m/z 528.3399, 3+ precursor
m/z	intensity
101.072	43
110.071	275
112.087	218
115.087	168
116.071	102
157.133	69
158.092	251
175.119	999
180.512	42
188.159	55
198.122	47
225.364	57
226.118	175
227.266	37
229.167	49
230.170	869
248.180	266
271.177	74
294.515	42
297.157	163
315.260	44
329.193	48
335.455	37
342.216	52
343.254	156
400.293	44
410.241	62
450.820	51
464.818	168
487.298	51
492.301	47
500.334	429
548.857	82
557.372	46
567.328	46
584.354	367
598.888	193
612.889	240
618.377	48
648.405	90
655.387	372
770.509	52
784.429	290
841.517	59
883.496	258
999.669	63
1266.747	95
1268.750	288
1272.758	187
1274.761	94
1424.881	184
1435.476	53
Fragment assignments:
* 175.119 = y1
* 487.298 = y4
* 584.354 = y5
* 655.387 = y6
* 784.429 = y7
* 883.496 = y8
* 343.254 = b1
* 400.293 = b3^2
* 464.818 = b4^2
* 999.669 = b5
* 500.334 = b5^2
* 548.857 = b6^2
* 612.889 = b7^2
* 648.405 = b8^2
* 158.092 = y1-NH3
* 271.177 = y2-NH3
* 342.216 = y3-NH3
* 567.328 = y5-NH3
* 315.260 = a1
* 198.122 = internal-PQ-CO
* 226.118 = internal-PQ
* 297.157 = internal-APQ
* 410.241 = internal-PQAL
* 101.072 = imm. Q
* 112.087 = imm. R-NH3
* 230.170 = intact tag
Likeliest peptide: (+229.16)-LK(+229.16)VEAPQALR
Assignment confidence: almost certain, 99%
Formula: C66[13C]8H129N17[15N]2O18
Explained intensity: 68%
Bonds covered: 9 of 9
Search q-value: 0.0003
Protein's organism: Homo sapiens

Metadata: Species of origin: Homo sapiens. Kinobeads competition pull-down with PARP inhibitors (olaparib, talazoparib, niraparib) in a lysate mix of human cell lines and placenta, in a 9-point dose-response with TMT quantification. The aim is to find kinase off-targets of each inhibitor. Sample conditions: material: lysate mix of HEK293, K-562, HepG2 cells and placenta; method: kinobeads pull-down, TMT labelled. Peptides were generated by digestion with trypsin.